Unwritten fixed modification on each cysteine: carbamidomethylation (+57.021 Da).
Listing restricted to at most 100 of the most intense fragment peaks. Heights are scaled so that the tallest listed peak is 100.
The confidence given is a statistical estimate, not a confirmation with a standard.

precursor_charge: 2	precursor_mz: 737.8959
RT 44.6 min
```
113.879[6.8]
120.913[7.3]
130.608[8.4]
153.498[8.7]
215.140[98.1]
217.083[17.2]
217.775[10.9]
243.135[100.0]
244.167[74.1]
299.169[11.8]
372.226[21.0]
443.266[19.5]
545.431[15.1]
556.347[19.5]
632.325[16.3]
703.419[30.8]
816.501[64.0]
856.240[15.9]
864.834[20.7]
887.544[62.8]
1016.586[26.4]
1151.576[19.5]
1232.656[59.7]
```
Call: LETDEALFLAGAPK [99%]
PTMs: none
Chemical formula: C67H107N15O22
Calculated mass: 1473.7715 Da
From protein: Cytosolic 5'-nucleotidase 1A (NT5C1A, Q9BXI3)
Position in protein: 301-314
Taxon: Homo sapiens
Observed mass: 1473.777 Da
Order not fixed by the main ion series: L1-E2, T3-D4, G11-A12, P13-K14
Annotation: [(244.167, "y2"), (372.226, "y4"), (443.266, "y5"), (556.347, "y6"), (703.419, "y7"), (816.501, "y8"), (887.544, "y9"), (1016.586, "y10"), (1232.656, "y12"), (243.135, "b2"), (215.140, "a2"), (217.083, "int. TD")]

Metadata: The sample was sourced from Homo sapiens. Ions fragmented via HCD.